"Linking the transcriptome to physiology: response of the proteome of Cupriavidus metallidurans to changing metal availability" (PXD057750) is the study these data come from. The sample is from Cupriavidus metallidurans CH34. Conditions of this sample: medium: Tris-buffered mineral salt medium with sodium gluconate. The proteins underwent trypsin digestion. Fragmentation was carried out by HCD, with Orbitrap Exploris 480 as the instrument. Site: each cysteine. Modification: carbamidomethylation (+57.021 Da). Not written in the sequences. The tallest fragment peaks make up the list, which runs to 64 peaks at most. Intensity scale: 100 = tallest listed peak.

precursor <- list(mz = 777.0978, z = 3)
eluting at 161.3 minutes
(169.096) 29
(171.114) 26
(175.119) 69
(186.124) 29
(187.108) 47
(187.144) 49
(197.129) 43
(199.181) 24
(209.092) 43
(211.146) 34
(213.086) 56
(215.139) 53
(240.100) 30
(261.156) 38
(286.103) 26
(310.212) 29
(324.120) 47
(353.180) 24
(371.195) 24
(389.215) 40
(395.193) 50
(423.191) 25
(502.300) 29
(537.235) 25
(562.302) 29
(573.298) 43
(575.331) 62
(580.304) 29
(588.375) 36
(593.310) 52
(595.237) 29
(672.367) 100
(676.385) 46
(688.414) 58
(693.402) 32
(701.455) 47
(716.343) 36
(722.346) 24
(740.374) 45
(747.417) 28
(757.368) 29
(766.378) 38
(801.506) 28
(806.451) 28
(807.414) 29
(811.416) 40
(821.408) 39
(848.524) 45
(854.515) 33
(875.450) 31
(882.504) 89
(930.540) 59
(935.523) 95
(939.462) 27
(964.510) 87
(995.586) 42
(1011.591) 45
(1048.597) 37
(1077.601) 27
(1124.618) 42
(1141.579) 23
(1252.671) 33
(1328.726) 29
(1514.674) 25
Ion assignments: 672.367 = b6, 882.504 = b8, 964.510 = y10, 187.108 = y2-NH3, 573.298 = b5, 995.586 = b9, 389.215 = y5, 261.156 = y3, 854.515 = a8, 310.212 = internal-VPL, 186.124 = y2-H2O, 502.300 = y6, 1077.601 = y11, 371.195 = internal-IEQ, 353.180 = internal-IEQ-H2O
First choice: RLSSEVPLIEQIGEYIIGAGGK [very likely]
Molecular formula: C104H173N27O33 | Calculated mass: 2328.2689 Da | Mass error: +1.1 ppm | Matched intensity: 26% | Bonds covered: 9 of 21 | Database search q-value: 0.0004 | Taxon: Cupriavidus metallidurans | Neutral mass: 2328.272 Da | Stretches of unproven order: R1-E5, P7-L8, E10-Q11, G13-I16, G18-A19, G20-K22